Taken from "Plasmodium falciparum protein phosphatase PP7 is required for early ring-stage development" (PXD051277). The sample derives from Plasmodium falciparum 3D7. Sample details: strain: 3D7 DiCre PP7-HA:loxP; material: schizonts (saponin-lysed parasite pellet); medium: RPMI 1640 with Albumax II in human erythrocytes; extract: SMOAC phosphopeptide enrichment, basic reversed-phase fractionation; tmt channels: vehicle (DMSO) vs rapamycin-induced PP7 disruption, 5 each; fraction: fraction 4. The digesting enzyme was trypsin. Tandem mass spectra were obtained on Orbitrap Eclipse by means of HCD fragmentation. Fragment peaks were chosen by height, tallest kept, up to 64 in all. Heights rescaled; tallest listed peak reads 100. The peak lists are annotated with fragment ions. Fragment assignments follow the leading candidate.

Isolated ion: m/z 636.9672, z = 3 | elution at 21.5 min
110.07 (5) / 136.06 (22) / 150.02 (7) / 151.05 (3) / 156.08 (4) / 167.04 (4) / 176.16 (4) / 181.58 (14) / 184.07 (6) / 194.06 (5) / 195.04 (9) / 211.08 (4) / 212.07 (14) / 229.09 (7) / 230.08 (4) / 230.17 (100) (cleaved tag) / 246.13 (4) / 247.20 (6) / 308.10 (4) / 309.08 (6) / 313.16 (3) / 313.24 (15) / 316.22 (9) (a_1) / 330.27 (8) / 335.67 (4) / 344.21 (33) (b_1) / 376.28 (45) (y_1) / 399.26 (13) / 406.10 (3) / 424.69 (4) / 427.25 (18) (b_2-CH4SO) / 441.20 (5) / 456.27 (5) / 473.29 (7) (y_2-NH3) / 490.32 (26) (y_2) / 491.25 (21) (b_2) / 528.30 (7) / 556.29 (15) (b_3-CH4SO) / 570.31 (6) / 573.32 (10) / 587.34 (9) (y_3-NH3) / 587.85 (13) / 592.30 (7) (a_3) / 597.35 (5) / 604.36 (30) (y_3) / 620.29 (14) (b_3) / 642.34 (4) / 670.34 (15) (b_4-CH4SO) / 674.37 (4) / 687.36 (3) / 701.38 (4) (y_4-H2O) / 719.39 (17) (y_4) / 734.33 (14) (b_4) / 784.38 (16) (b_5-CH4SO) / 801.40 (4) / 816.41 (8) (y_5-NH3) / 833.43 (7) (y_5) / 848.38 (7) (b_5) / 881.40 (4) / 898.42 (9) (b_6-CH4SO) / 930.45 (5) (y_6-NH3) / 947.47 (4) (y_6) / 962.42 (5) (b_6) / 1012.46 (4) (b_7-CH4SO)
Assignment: [TMT6plex]-NM[Oxidation]ENNNNNDNNK[TMT6plex]
ID confidence: very strong
Other candidates: nothing close
Modifications: a TMT 6/10/11-plex tag on the N-terminus, oxidation on M2 and a TMT 6/10/11-plex tag on K12
Elemental formula: C68[13C]8H123N23[15N]2O30S
Calculated mass: 1907.8797 Da
Source protein: 26S protease regulatory subunit 8, putative (PF3D7_1248900, Q8I4U5)
Observed mass: 1907.880 Da